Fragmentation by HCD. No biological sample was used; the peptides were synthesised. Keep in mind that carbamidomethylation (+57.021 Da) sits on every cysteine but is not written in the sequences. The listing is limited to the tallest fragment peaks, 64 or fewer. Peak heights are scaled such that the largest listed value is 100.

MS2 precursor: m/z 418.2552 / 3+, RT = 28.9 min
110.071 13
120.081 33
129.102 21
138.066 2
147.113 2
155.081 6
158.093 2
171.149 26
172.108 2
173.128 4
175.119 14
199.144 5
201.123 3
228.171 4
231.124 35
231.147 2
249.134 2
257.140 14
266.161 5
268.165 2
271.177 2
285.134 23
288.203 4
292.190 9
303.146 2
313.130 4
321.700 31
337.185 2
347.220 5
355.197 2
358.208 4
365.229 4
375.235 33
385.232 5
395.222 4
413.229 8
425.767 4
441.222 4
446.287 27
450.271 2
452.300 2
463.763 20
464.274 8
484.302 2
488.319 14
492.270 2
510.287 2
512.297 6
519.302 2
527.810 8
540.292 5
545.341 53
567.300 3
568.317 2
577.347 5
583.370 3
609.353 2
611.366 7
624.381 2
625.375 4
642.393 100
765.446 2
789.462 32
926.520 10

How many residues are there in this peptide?
The peptide has 11 residues.

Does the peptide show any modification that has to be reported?
Negative.

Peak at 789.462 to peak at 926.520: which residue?
For a gap of 137.058, the match is histidine (H), with residue mass 137.059.

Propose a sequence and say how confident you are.
VVKHFPGISIR
Confidence: near certain

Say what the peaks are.
110.07: immonium H | 120.08: immonium F | 155.08: PG internal | 158.09: y1-NH3 | 171.15: a2 | 173.13: IS-CO internal | 175.12: y1 | 199.14: b2 | 201.12: IS internal | 228.17: VK internal | 257.14: HF-CO internal | 266.16: KH internal | 268.17: PGI internal | 271.18: y2-NH3 | 285.13: HF internal | 288.20: y2 | 321.70: y6++ | 355.20: PGIS internal | 358.21: y3-NH3 | 365.23: VKH internal | 375.24: y3 | 385.23: y10+++ | 413.23: KHF internal | 446.29: b4-H2O | 463.76: y8++ | 488.32: y4 | 512.30: VKHF internal | 519.30: y9-NH3++ | 527.81: y9++ | 545.34: y5 | 577.35: y10++ | 583.37: a5 | 611.37: b5 | 624.38: y6-H2O | 642.39: y6 | 765.45: b7 | 789.46: y7 | 926.52: y8